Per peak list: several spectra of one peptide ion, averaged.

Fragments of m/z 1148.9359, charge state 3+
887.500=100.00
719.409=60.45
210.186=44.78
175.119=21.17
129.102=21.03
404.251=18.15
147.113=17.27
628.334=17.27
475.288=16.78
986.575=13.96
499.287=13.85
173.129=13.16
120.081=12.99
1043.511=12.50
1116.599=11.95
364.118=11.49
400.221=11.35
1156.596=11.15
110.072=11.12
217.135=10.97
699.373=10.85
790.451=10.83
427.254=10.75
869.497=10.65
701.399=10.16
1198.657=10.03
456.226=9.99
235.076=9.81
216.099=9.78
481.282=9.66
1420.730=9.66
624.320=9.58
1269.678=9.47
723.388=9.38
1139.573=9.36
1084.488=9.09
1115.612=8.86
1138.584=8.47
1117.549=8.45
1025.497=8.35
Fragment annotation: 147.113 y1; 404.251 y4; 475.288 y5; 719.409 y7; 790.451 y8; 887.500 y9; 986.575 y10; 1115.612 y11; 499.287 b5; 129.102 y1-18; 701.399 y7-18; 869.497 y9-18; 481.282 b5-18; 1156.596 b23-18^2+; 216.099 int. QS; 400.221 int. KVGD; 120.081 imm F; 1116.599 y11 13C
Top hit: VKVGDTVAAEQSLITVEGDKASMEVPAPFAGTVK, 90%
Mods: none
Elemental formula: C151H250N38O51S
Calculated mass: 3443.7858 Da
Intensity explained: 57%
Residues the ladder does not order: V1-D5, T6-M23, P28-F29, G31-V33

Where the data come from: Species of origin: Escherichia coli. Peptide fragmentation: HCD.